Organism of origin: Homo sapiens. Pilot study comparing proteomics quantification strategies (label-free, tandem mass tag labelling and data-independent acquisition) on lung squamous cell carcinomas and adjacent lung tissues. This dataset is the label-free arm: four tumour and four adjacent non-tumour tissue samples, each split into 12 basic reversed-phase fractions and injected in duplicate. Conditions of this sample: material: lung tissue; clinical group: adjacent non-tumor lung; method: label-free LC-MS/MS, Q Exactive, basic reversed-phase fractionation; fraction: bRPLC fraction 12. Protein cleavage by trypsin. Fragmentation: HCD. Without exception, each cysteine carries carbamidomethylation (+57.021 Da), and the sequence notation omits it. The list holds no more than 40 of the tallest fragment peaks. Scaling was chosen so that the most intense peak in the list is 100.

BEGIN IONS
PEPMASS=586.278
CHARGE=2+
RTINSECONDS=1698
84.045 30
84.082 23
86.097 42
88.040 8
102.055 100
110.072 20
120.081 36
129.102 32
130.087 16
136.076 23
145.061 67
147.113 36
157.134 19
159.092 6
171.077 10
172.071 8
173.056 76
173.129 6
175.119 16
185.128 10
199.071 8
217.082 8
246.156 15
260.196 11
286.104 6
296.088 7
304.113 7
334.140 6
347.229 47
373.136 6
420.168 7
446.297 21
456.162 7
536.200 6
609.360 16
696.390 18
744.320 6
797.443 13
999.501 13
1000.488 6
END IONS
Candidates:
#1 [Carbamyl]-ESDTSYVSLK | 99%
Formula: C49H78N12O21
Explained intensity: 76%
Bonds covered: 8 of 9
Organism: Homo sapiens
Observed mass: 1170.541 Da
Stretches of unproven order: S2-D3
Peak annotations: y1 +K = 147.113, y2 +L = 260.196, y3 +S = 347.229, y4 +V = 446.297, y5 +Y = 609.360, y6 +S = 696.390, y7 +T = 797.443, y9 +SD = 999.501, b1 +[Carbamyl]-E = 173.056, y1-18 = 129.102, y1-17 = 130.087, a1 = 145.061, internal DT-18 = 199.071, internal DT = 217.082, internal SDT-18 = 286.104, internal SDT = 304.113, immonium E-18 = 84.045, immonium K-17 = 84.082, immonium L/I = 86.097, immonium D = 88.040, immonium E = 102.055, immonium Y = 136.076